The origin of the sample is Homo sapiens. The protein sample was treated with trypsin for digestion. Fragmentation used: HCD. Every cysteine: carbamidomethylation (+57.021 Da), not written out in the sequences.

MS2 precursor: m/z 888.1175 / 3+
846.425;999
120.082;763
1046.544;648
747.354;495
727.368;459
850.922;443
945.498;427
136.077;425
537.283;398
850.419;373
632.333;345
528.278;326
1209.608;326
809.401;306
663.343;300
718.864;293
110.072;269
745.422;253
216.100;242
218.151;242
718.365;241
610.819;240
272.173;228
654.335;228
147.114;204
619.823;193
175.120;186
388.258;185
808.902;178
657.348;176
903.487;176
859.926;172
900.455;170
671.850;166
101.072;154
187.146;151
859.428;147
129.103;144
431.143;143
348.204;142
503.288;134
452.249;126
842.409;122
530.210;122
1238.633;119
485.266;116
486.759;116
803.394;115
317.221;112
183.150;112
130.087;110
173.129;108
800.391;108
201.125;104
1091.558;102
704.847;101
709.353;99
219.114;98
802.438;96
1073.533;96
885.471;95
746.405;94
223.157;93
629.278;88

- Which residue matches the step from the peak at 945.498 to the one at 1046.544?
  Subtraction gives 101.046, which matches the residue mass of threonine (T) (101.048).

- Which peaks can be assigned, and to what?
  101.072  Q immonium
110.072  H immonium
120.082  F immonium
129.103  y1-H2O
130.087  y1-NH3
136.077  Y immonium
147.114  y1
183.150  a2
201.125  y2-NH3
216.100  internal SQ
218.151  y2
317.221  y3
348.204  b3
388.258  y4
431.143  internal DEN(+0.98)A
452.249  b8^2
485.266  b4
486.759  b9-H2O^2
503.288  y5
537.283  b10-H2O^2
610.819  b11-H2O^2
619.823  b11^2
632.333  b5
654.335  b12-H2O^2
663.343  b12^2
718.365  b13-H2O^2
718.864  b13-NH3^2
727.368  b13^2
745.422  b6
747.354  y7
800.391  b14-NH3^2
802.438  b7
808.902  b14^2
809.401  b14^2 13C
846.425  y8
850.419  b15-H2O^2
850.922  b15-NH3^2
859.428  b15^2
859.926  b15^2 13C
885.471  b8-H2O
900.455  b16-NH3^2
903.487  b8
945.498  y9
1046.544  y10
1091.558  b10
1209.608  y11
1238.633  b11

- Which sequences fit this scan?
  PIHHFLGTSTFSQYTVVDEN(+0.98)AVAK
Match probability: 99%

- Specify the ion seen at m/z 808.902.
  m/z: 808.902 | Ion: b14^2 | Description: the first 14 residues (PIHHFLGTSTFSQY), charge 2+

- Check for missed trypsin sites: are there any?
  None.

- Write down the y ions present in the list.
  y1, y2, y3, y4, y5, y7, y8, y9, y10 and y11.

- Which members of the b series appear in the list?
  b3, b4, b5, b6, b7, b8, b10, b11, b12, b13, b14 and b15.